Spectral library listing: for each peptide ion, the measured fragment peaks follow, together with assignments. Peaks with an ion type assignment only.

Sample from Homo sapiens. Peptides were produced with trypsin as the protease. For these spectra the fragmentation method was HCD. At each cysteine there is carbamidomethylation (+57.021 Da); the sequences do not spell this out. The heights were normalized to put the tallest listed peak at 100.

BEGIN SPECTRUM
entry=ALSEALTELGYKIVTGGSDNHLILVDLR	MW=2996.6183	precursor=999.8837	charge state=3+
| mass | intensity % | ion |
| :--- | :--- | :--- |
| 110.072 | 2 | imm(H) |
| 136.076 | 3 | imm(Y) |
| 157.134 | 11 | a(2) |
| 158.093 | 2 | y(1)-NH3 |
| 175.119 | 11 | y(1) |
| 185.129 | 4 | b(2) |
| 201.088 | 3 | int(EA) |
| 201.124 | 3 | int(LS) |
| 217.083 | 8 | int(SE) |
| 254.149 | 3 | b(3)-H2O |
| 271.176 | 3 | y(2)-NH3 |
| 272.160 | 3 | b(3) |
| 288.120 | 16 | int(SEA) |
| 288.204 | 100 | y(2) |
| 341.255 | 2 | int(KIV) |
| 383.194 | 8 | b(4)-H2O |
| 403.230 | 3 | y(3) |
| 454.231 | 10 | b(5)-H2O |
| 472.242 | 9 | b(5) |
| 567.318 | 3 | b(6)-H2O |
| 615.385 | 20 | y(5) |
| 668.361 | 2 | b(7)-H2O |
| 728.471 | 14 | y(6) |
| 797.402 | 6 | b(8)-H2O |
| 841.549 | 13 | y(7) |
| 910.481 | 2 | b(9)-H2O |
| 1035.573 | 8 | y(19)++ |
| 1092.123 | 4 | y(20)++ |
| 1092.649 | 8 | y(9) |
| 1207.178 | 3 | y(22)++ |
| 1207.671 | 11 | y(10) |
| 1408.754 | 9 | y(13) |
| 1509.808 | 9 | y(14) |
| 1608.874 | 7 | y(15) |
END SPECTRUM
P(correct): 99%